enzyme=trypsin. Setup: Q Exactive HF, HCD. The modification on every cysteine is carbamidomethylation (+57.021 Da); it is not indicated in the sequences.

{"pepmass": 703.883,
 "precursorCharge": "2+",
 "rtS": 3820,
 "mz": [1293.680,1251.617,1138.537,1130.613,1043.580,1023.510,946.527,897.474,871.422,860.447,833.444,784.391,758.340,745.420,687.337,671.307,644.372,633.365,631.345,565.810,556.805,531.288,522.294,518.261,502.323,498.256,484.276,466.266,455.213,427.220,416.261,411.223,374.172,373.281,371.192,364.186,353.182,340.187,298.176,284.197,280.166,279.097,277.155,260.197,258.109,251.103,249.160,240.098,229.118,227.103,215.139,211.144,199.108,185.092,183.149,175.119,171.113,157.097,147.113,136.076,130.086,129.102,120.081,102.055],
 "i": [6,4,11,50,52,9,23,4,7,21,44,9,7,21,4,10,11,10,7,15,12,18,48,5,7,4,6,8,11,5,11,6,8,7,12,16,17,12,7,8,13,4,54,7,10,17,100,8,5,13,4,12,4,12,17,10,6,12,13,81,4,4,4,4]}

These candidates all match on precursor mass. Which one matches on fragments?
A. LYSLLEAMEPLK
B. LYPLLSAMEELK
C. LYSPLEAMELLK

Answer: C
Matched ions (b and y): 9 for A, 6 for B and 14 for C.

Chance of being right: 0.99
Identified fragments: 147.113: y1 +K | 260.197: y2 +L | 373.281: y3 +L | 502.323: y4 +E | 633.365: y5 +M | 833.444: y7 +EA | 946.527: y8 +L | 1043.580: y9 +P | 522.294: y9++ | 1130.613: y10 +S | 565.810: y10++ | 1293.680: y11 +Y | 277.155: b2 +LY | 364.186: b3 +S | 129.102: y1-H2O | 130.086: y1-NH3 | 556.805: y10-H2O++ | 249.160: a2 | 157.097: int(SP-CO) | 183.149: int(PL-CO) | 185.092: int(SP) | 211.144: int(PL) | 251.103: int(YS) | 280.166: int(SPL-H2O) | 298.176: int(SPL) | 340.187: int(PLE) | 374.172: int(MEL) | 411.223: int(PLEA) | 427.220: int(SPLE) | 671.307: int(PLEAME) | 102.055: imm(E) | 136.076: imm(Y)